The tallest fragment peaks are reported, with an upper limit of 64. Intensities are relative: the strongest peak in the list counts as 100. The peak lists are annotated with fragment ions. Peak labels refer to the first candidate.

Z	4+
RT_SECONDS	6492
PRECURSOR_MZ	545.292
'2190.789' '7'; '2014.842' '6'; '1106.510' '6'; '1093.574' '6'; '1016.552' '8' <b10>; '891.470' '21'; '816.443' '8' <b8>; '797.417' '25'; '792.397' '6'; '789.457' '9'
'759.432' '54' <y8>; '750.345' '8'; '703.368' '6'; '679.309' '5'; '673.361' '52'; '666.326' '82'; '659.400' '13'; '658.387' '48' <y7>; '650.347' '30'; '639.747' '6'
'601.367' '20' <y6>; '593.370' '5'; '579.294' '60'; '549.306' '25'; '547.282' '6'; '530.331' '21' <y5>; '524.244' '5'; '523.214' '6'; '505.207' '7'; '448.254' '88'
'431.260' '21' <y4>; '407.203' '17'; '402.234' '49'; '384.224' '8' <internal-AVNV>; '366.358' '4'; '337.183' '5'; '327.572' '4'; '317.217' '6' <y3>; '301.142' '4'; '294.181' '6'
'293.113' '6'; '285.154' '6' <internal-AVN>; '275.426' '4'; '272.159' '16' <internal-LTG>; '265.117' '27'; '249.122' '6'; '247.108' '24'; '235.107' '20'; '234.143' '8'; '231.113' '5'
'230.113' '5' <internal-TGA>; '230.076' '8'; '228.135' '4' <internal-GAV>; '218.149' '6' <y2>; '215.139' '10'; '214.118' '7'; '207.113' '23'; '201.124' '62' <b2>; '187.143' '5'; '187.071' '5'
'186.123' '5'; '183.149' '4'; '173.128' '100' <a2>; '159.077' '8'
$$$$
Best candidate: TVLTGTKDTVC(+57.02)SGVTGAVNVAK
Posterior probability: 0.90
Alternatives: -
Calculated mass: 2177.1362 Da
Explained intensity: 34%
Backbone bonds with an ion: 10 of 21
Protein: Perilipin-4 (PLIN4, Q96Q06)
Protein positions: 922-943
Protein's organism: Homo sapiens
Neutral mass: 2177.139 Da
Order taken from the database: T1-V2, L3-D8, T9-V10, C11-V14, A21-K22

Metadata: The biological material was derived from Homo sapiens. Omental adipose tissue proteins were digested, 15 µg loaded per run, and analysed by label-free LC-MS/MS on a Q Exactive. Protease used: trypsin. Fragment ions were generated by HCD.